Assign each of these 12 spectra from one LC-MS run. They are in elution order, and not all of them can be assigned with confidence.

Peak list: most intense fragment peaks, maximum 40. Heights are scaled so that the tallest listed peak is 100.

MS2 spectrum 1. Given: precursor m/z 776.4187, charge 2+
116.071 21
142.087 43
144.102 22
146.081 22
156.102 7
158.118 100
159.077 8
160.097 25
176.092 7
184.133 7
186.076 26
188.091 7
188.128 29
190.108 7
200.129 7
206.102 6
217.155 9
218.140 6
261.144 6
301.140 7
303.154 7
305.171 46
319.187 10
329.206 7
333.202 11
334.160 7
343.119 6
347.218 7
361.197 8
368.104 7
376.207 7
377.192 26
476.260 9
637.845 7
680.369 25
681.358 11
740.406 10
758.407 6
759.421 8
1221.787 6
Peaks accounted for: -
Peptide matches: no reliable match
Measured neutral mass: 1550.823 Da

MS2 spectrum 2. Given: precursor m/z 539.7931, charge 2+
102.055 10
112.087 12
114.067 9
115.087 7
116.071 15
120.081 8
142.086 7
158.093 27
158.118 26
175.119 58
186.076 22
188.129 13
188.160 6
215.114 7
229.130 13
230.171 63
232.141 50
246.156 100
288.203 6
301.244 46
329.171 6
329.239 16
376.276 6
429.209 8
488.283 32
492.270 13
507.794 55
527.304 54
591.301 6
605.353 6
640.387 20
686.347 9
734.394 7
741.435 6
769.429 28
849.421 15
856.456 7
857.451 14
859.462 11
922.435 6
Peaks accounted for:
175.119: y1
246.156: y2
488.283: y4
329.239: b1
591.301: b3
158.093: y1-NH3
229.130: y2-NH3
686.347: y6-CH4SO
527.304: b3-CH4SO
640.387: b4-CH4SO
769.429: b5-CH4SO
301.244: a1
507.794: precursor-CH4SO 2+
102.055: E immonium
112.087: R-NH3 immonium
230.171: tag ion
Peptide matches: {"[+229.1629]-VM[+15.9949]DLEAR": "95%"}
Modified residues: a TMT 6/10/11-plex tag on the N-terminus and oxidation on M2; Molecular formula: C42[13C]4H80N11[15N]O15S; Theoretical neutral mass: 1077.5691 Da; Precursor error: +2.3 ppm; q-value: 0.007; Measured neutral mass: 1077.572 Da

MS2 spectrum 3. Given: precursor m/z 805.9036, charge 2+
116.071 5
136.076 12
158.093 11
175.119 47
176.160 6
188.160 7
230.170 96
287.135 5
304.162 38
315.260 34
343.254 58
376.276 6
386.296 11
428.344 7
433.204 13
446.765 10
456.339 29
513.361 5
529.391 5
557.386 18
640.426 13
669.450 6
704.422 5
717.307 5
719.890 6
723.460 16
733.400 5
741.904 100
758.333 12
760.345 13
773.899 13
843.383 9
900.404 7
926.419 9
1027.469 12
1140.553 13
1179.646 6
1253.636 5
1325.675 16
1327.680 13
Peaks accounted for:
175.119: y1
304.162: y2
433.204: y3
760.345: y6
343.254: b1
456.339: b2
557.386: b3
704.422: b4
158.093: y1-NH3
287.135: y2-NH3
843.383: y7-CH4SO
640.426: b4-CH4SO
315.260: a1
428.344: a2
529.391: a3
773.899: precursor-CH4SO 2+
230.170: tag ion
Peptide matches: {"[+229.1629]-LLTM[+15.9949]M[+15.9949]PTEEER": "99%"}
Modified residues: a TMT 6/10/11-plex tag on the N-terminus, oxidation on M4 and oxidation on M5; Molecular formula: C64[13C]4H116N15[15N]O24S2; Theoretical neutral mass: 1609.7894 Da; Precursor error: +2.0 ppm; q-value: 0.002; Measured neutral mass: 1609.793 Da

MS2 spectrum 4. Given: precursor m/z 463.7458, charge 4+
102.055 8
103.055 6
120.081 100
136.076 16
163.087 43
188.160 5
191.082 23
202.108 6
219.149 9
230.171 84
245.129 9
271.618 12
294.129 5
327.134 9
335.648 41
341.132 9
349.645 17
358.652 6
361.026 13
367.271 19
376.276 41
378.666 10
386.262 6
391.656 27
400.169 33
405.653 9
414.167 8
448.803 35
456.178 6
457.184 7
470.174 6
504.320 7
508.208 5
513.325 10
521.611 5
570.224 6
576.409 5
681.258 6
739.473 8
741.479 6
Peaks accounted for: -
Peptide matches: no reliable match
Measured neutral mass: 1850.954 Da

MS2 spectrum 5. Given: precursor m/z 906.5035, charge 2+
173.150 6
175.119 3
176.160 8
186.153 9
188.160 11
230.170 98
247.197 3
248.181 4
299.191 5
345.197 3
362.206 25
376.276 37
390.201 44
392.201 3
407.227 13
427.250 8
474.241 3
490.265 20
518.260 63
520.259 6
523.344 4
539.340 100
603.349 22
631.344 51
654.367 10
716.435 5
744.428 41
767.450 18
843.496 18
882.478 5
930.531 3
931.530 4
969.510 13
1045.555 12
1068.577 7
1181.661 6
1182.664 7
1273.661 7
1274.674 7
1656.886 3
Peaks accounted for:
376.276: y1
539.340: y2
654.367: y3
767.450: y4
882.478: y5
969.510: y6
1068.577: y7
1181.661: y8
390.201: b1
518.260: b2
631.344: b3
744.428: b4
843.496: b5
930.531: b6
1045.555: b7
1273.661: b9
362.206: a1
490.265: a2
603.349: a3
716.435: a4
230.170: tag ion
931.530: b6 isotope
1182.664: y8 isotope
1274.674: b9 isotope
Peptide matches: {"[+229.1629]-C[+57.0215]QILVSDIDYK[+229.1629]": "99%"}
Modified residues: a TMT 6/10/11-plex tag on the N-terminus, carbamidomethylation on C1 and a TMT 6/10/11-plex tag on K11; Molecular formula: C75[13C]8H136N16[15N]2O24S; Theoretical neutral mass: 1810.9905 Da; Precursor error: +1.1 ppm; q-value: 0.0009; Measured neutral mass: 1810.992 Da

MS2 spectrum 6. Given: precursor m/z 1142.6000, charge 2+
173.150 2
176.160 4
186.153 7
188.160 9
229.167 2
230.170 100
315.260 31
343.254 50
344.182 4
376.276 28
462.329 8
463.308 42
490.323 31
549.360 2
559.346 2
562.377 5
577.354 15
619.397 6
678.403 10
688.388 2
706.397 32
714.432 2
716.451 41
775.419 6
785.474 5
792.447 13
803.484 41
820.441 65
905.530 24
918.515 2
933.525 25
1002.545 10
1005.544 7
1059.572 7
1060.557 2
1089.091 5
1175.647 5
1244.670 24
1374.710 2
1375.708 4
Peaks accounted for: -
Peptide matches: no confident match
Measured neutral mass: 2283.185 Da

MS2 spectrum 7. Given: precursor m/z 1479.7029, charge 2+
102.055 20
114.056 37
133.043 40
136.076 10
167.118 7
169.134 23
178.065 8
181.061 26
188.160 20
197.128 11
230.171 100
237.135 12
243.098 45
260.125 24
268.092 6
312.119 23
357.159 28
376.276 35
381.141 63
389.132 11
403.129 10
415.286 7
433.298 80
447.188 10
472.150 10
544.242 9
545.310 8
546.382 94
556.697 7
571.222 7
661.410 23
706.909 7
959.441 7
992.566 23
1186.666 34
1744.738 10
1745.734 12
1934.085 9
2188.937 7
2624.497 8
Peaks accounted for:
376.276: y1
433.298: y2
546.382: y3
661.410: y4
992.566: y7
1186.666: y9
114.056: b1
243.098: b2
403.129: b3
415.286: y2-H2O
169.134: VP-CO internal
197.128: VP internal
357.159: C[+57.0215]VP internal
389.132: PMC[+57.0215] internal
447.188: PYAD internal
544.242: PPYAD internal
102.055: E immonium
133.043: C(cam) immonium
136.076: Y immonium
230.171: tag ion
Peptide matches: {"[+42.0106]-AEC[+57.0215]C[+57.0215]VPVC[+57.0215]PRPMC[+57.0215]IPPPYADLGK[+229.1629]": "90%"}
Modified residues: acetylation on the N-terminus, carbamidomethylation on C3, carbamidomethylation on C4, carbamidomethylation on C8, carbamidomethylation on C13 and a TMT 6/10/11-plex tag on K23; Molecular formula: C125[13C]4H205N32[15N]O36S5; Theoretical neutral mass: 2957.3933 Da; Precursor error: -0.7 ppm; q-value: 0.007; Measured neutral mass: 2957.391 Da

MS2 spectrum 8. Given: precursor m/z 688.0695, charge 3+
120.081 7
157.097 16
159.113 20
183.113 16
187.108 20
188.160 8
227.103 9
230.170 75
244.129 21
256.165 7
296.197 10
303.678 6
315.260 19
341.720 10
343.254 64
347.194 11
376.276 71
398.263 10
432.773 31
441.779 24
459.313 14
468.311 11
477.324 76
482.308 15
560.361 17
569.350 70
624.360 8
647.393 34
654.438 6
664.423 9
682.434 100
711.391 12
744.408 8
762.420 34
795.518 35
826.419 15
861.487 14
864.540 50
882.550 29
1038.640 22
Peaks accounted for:
376.276: y1
477.324: y2
624.360: y3
711.391: y4
826.419: y5
343.254: b1
569.350: b3
682.434: b4
795.518: b5
882.550: b6
1038.640: b8
459.313: y2-H2O
560.361: y3-CH4SO
303.678: y3-H2O 2+
647.393: y4-CH4SO
347.194: y4-H2O 2+
762.420: y5-CH4SO
861.487: y6-CH4SO
664.423: b4-H2O
864.540: b6-H2O
315.260: a1
654.438: a4
157.097: VG internal
159.113: SV-CO internal
187.108: SV internal
227.103: PE internal
244.129: SVG internal
256.165: VGV internal
230.170: tag ion
Peptide matches: {"[+229.1629]-IPELLSVGVVDSM[+15.9949]TK[+229.1629]": "99%"}
Modified residues: a TMT 6/10/11-plex tag on the N-terminus, oxidation on M13 and a TMT 6/10/11-plex tag on K15; Molecular formula: C86[13C]8H162N18[15N]2O28S; Theoretical neutral mass: 2061.1797 Da; Precursor error: +3.4 ppm; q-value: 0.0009; Measured neutral mass: 2061.187 Da

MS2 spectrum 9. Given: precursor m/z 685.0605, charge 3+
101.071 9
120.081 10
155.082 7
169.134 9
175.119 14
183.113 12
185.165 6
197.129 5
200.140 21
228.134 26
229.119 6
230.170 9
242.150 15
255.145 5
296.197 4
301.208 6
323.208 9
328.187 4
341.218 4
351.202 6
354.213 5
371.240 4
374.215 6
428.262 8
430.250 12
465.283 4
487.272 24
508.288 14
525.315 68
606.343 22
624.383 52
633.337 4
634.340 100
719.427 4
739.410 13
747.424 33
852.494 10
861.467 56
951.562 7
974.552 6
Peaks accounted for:
175.119: y1
371.240: y3
428.262: y4
525.315: y5
624.383: y6
739.410: y7
852.494: y8
951.562: y9
301.208: b1
430.250: b2
487.272: b3
634.340: b4
747.424: b5
861.467: b6
974.552: b7
354.213: y3-NH3
508.288: y5-NH3
606.343: a4
719.427: a5
155.082: PG internal
169.134: VP-CO internal
197.129: VP internal
200.140: IN-CO internal
228.134: IN internal
229.119: ID internal
242.150: LQ internal
328.187: VID internal
341.218: INL internal
351.202: VPGP internal
101.071: Q immonium
120.081: F immonium
230.170: tag ion
Peptide matches: {"[+229.1629]-AEGFINLQVIDVPGPVR": "99%"}
Modified residues: a TMT 6/10/11-plex tag on the N-terminus; Molecular formula: C91[13C]4H154N23[15N]O26; Theoretical neutral mass: 2052.1571 Da; Precursor error: +1.3 ppm; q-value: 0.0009; Measured neutral mass: 2052.160 Da

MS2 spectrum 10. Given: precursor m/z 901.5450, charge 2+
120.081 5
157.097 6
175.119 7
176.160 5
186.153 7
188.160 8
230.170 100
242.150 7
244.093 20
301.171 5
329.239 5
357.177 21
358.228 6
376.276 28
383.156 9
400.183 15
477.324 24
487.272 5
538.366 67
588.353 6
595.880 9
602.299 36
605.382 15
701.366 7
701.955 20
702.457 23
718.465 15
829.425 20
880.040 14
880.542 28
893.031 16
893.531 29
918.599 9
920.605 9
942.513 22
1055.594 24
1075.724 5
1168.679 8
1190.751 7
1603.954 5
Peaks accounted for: -
Peptide matches: not identified
Measured neutral mass: 1801.075 Da

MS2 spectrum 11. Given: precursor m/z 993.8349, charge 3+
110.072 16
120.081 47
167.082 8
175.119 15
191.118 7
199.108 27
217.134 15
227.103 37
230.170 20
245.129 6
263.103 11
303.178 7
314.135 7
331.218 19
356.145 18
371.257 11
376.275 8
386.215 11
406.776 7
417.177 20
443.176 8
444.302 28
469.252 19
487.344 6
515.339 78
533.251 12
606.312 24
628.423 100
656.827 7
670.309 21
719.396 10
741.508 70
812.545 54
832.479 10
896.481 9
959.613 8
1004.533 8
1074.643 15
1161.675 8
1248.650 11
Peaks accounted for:
175.119: y1
303.178: y2
331.218: b1
444.302: b2
515.339: b3
628.423: b4
741.508: b5
812.545: b6
959.613: b7
1074.643: b8
1161.675: b9
386.215: y3-CH4SO
533.251: y4-CH4SO
670.309: y5-CH4SO
896.481: y7-CH4SO
487.344: a3
199.108: PE-CO internal
217.134: PF-CO internal
227.103: PE internal
245.129: PF internal
263.103: FD internal
314.135: SPE internal
356.145: PEE internal
417.177: PFGD internal
443.176: SPEE internal
110.072: H immonium
120.081: F immonium
230.170: tag ion
Peptide matches: {"[+229.1629]-TLALLAFDSPEESPFGDLLHM[+15.9949]M[+15.9949]QR": "90%"}
Modified residues: a TMT 6/10/11-plex tag on the N-terminus, oxidation on M21 and oxidation on M22; Molecular formula: C129[13C]4H208N31[15N]O41S2; Theoretical neutral mass: 2978.4721 Da; Precursor error: +3.6 ppm; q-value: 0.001; Measured neutral mass: 2978.483 Da

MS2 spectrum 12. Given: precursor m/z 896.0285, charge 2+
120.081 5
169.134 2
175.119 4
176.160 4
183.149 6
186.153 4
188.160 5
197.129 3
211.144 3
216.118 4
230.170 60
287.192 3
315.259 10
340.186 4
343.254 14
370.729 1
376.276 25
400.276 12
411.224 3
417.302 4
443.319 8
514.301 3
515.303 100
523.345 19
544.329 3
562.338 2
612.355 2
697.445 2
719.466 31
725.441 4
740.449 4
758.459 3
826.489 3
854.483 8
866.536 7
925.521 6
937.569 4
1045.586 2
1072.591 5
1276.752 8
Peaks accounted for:
376.276: y1
523.345: y2
719.466: y4
866.536: y5
937.569: y6
1276.752: y9
343.254: b1
400.276: b2
515.303: b3
612.355: b4
725.441: b5
854.483: b6
925.521: b7
1072.591: b8
315.259: a1
697.445: a5
826.489: a6
169.134: PV-CO internal
183.149: PL-CO internal
197.129: PV internal
211.144: PL internal
340.186: PLE internal
411.224: PLEA internal
120.081: F immonium
230.170: tag ion
Peptide matches: {"[+229.1629]-LGDPLEAFPVFK[+229.1629]": "99%"}
Modified residues: a TMT 6/10/11-plex tag on the N-terminus and a TMT 6/10/11-plex tag on K12; Molecular formula: C81[13C]8H137N15[15N]2O21; Theoretical neutral mass: 1790.0384 Da; Precursor error: +2.3 ppm; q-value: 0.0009; Measured neutral mass: 1790.042 Da

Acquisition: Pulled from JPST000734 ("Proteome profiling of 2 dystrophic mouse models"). organism=Mus musculus. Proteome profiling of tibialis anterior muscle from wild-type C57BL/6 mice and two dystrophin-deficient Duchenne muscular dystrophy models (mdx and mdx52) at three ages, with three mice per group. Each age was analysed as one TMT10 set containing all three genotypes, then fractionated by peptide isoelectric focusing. Sample conditions: strain: C57BL/6 background; material: tibialis anterior muscle; health: mixed: healthy and Duchenne muscular dystrophy models; time: 80 weeks of age; multiplexed genotypes: wild type, mdx, mdx52 (3 mice each); fraction: IEF fraction 37. Peptides were produced with trypsin as the protease. Instrument = Q Exactive; fragmentation = HCD.